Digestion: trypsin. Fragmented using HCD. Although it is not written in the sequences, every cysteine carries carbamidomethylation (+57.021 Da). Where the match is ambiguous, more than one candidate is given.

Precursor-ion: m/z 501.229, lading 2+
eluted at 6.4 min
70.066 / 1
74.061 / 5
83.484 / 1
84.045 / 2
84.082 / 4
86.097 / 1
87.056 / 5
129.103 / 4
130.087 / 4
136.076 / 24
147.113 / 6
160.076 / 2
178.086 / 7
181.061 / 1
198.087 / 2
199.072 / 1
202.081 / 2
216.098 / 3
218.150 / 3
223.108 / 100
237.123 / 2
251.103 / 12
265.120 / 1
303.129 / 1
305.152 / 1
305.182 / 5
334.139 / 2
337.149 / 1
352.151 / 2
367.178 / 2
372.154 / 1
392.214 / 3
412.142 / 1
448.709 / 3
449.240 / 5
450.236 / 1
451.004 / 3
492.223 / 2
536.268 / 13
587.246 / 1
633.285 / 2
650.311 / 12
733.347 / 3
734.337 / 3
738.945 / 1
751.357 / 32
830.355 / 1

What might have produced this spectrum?
SYTNSGSSAK
Assignment confidence: 90%

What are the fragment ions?
74.061 immonium T | 84.082 immonium K-NH3 | 87.056 immonium N | 129.103 y1-H2O | 130.087 y1-NH3 | 136.076 immonium Y | 147.113 y1 | 198.087 int TN-H2O | 202.081 int NS | 216.098 int TN | 218.150 y2 | 223.108 a2 | 237.123 int YT-CO | 251.103 b2 | 265.120 int YT | 303.129 int TNS | 305.182 y3 | 334.139 b3-H2O | 352.151 b3 | 367.178 y8-H2O 2+ | 392.214 y4 | 448.709 y9-H2O 2+ | 449.240 y5 | 492.223 prec-H2O 2+ | 536.268 y6 | 633.285 y7-NH3 | 650.311 y7 | 733.347 y8-H2O | 734.337 y8-NH3 | 751.357 y8

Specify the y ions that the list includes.
y1, y2, y3, y4, y5, y6, y7 and y8.